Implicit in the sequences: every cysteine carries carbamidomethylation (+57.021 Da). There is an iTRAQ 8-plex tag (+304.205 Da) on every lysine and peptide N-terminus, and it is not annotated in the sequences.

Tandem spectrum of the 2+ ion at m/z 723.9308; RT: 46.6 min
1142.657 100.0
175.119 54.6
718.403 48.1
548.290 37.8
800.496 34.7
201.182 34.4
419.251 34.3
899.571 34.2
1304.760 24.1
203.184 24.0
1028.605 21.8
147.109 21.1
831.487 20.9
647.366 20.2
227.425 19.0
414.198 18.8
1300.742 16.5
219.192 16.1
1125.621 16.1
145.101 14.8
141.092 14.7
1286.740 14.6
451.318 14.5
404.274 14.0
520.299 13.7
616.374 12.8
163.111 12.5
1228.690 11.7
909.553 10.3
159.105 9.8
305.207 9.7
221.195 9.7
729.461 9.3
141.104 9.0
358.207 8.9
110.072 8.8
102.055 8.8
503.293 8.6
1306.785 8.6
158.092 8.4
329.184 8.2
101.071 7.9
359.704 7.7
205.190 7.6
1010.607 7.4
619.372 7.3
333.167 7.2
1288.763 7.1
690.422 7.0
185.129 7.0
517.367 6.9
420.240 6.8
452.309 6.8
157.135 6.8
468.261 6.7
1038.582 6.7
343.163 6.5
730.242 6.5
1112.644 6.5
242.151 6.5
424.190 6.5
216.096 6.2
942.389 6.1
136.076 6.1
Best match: NEVAILQSLR (0.99)
Mass error: -2.6 ppm
Intensity explained: 40%
Cleavages seen: 7 of 9
Protein match: Serine/threonine-protein kinase (PRKD2, A0A452FHM6)
Taxon: Capra hircus
Order taken from the database: Q7-L9
Fragment assignments: 101.071 (immonium Q), 102.055 (immonium E), 157.135 (internal-AI-CO), 158.092 (y1-NH3+), 175.119 (y1+), 185.129 (internal-AI), 216.096 (internal-QS), 242.151 (internal-LQ), 329.184 (internal-LQS), 358.207 (y3-NH3+), 419.251 (b1+), 503.293 (y4+), 520.299 (a2+), 616.374 (y5+), 619.372 (a3+), 647.366 (b3+), 718.403 (b4+), 729.461 (y6+), 800.496 (y7+), 831.487 (b5+), 899.571 (y8+), 1010.607 (y9-H2O+), 1028.605 (y9+)

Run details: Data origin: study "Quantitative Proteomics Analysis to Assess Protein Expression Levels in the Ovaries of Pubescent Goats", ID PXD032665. The sample analysed here came from Capra hircus. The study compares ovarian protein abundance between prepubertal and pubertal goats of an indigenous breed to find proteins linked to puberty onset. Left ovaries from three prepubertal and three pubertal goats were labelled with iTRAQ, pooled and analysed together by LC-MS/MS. Sample conditions: strain: Anhui white goat; material: ovary; itraq mix: prepubertal and pubertal ovaries. For digestion, trypsin was used. For these measurements the instrument was Q Exactive HF.